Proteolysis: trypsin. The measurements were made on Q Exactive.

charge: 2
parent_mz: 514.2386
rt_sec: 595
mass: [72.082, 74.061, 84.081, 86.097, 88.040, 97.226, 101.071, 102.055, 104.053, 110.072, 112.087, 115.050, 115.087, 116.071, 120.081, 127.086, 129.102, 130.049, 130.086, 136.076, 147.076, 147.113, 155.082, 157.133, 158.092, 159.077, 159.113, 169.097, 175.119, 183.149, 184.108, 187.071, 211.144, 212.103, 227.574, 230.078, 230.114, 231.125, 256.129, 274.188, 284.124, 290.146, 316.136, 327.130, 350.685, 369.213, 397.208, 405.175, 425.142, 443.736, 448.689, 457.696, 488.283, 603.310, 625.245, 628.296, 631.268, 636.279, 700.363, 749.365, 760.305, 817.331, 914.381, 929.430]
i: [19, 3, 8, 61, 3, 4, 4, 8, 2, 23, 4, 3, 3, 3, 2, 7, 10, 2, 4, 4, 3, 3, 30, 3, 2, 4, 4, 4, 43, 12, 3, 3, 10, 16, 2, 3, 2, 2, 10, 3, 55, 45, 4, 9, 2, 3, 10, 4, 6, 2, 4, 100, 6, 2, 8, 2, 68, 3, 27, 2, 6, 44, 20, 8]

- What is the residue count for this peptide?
  It has 9 residues.

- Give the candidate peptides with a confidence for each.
  IPGEPEDDR [secure, 99%]

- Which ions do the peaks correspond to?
  - 86.097: Imm-L/I
- 88.040: Imm-D
- 102.055: Imm-E
- 112.087: Imm-R-17
- 127.086: internal-PG-28
- 155.082: internal-PG
- 158.092: y1-17
- 159.077: internal-GE-28
- 175.119: y1
- 183.149: a2
- 187.071: internal-GE
- 211.144: b2
- 284.124: internal-PGE
- 290.146: y2
- 316.136: y5(2+)
- 369.213: a4
- 397.208: b4
- 405.175: y3
- 448.689: y8-18(2+)
- 457.696: y8(2+)
- 625.245: internal-PGEPED
- 631.268: y5
- 760.305: y6
- 817.331: y7
- 914.381: y8

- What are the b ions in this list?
  b2 and b4.

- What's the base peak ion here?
  At m/z 457.696 the ion is y8(2+), which denotes the last 8 residues (PGEPEDDR), charge 2+.